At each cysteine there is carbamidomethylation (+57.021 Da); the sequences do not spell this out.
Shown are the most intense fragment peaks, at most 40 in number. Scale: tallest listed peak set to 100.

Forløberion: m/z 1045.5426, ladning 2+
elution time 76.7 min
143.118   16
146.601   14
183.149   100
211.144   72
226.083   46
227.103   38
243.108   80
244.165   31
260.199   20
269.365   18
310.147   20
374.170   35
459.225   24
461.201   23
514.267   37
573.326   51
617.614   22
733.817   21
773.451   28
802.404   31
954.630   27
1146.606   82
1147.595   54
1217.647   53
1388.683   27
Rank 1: NQPIYSAVAPEFSLLDTPK
Conf.: good, 90%
Next best: none
Modified residues: none; Formula: C96H148N22O30; Theoretical neutral mass: 2089.0732 Da; Mass error: -1.2 ppm; Protein match: Elongation factor 1-gamma 1 (MMYC01_204766, A0A175W7C5); Residues: 194-212; Precursor neutral mass: 2089.071 Da; Cleavage: one end was not made by the enzyme
Assignments: 226.083 b2-NH3, 243.108 b2, 244.165 y2, 374.170 int PEF, 461.201 int PEFS, 573.326 y5, 773.451 y7, 1146.606 y10, 1217.647 y11

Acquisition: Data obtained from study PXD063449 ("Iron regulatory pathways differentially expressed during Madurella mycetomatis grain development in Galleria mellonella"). Taxonomy: Madurella mycetomatis. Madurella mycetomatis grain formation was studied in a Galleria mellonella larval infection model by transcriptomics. Sample conditions: strain: MM55; material: mycelia; treatment: iron limitation; time: 7 days; medium: iron-deplete yeast nitrogen base with glucose and glutamine, pH 6.5; extract: SDS lysate, FASP tryptic digest. The sample was digested using trypsin. Which instrument and fragmentation? Q Exactive and HCD.